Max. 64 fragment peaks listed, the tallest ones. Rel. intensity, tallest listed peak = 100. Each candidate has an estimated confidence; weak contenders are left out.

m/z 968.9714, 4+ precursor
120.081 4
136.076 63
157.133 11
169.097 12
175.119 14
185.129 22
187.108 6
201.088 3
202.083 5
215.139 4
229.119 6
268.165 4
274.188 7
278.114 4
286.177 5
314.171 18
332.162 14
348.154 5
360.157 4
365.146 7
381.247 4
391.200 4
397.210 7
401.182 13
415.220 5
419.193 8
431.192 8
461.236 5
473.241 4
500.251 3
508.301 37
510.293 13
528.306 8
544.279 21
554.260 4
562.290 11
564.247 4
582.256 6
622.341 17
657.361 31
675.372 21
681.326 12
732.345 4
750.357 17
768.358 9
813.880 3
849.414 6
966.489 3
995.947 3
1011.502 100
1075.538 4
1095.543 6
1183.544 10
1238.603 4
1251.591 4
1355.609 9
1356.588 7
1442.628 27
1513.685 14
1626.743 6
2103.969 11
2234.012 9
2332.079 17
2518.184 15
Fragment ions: 175.119 = y1 | 274.188 = y2 | 508.301 = y4 | 622.341 = y5 | 1011.502 = y8 | 1183.544 = y10 | 1355.609 = y12 | 1442.628 = y13 | 1626.743 = y15 | 813.880 = y15++ | 995.947 = y18++ | 2103.969 = y19 | 2332.079 = y21 | 2518.184 = y23 | 185.129 = b2 | 314.171 = b3 | 461.236 = b4 | 562.290 = b5 | 675.372 = b6 | 544.279 = b5-H2O | 657.361 = b6-H2O | 1075.538 = b10-H2O | 1238.603 = b11-H2O | 157.133 = a2 | 286.177 = a3 | 169.097 = internal-PA | 187.108 = internal-VS | 201.088 = internal-AE | 202.083 = internal-SN | 215.139 = internal-TI | 229.119 = internal-VE | 278.114 = internal-NY | 332.162 = internal-PAY | 348.154 = internal-AEF | 365.146 = internal-SNY | 391.200 = internal-NYL | 415.220 = internal-SVVE | 419.193 = internal-PAYS | 582.256 = internal-PAYSY | 681.326 = internal-PAYSYV | 120.081 = imm. F | 136.076 = imm. Y
Interpretation: LAEFTIPAYSYVSVVELSNYLASGDGDPYENPHVR
Confidence: 99%
Molecular formula: C176H258N42O57
Theoretical neutral mass: 3871.8581 Da
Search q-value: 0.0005
Order taken from the database: L1-A2, P7-V12, S13-V14, V15-E16, S18-Y20, L21-A22, G24-D25, G26-D27, P28-E30, P32-H33

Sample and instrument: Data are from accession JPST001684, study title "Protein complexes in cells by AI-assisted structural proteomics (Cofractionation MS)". Sample organism: Bacillus subtilis subsp. subtilis str. 168. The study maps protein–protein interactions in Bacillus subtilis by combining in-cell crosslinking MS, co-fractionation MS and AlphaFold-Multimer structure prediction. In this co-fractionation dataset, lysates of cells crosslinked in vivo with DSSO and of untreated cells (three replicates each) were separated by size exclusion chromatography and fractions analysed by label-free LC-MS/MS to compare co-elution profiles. Experimental condition: strain: 168. Proteins were subjected to digestion with trypsin. MS instrument: Q Exactive.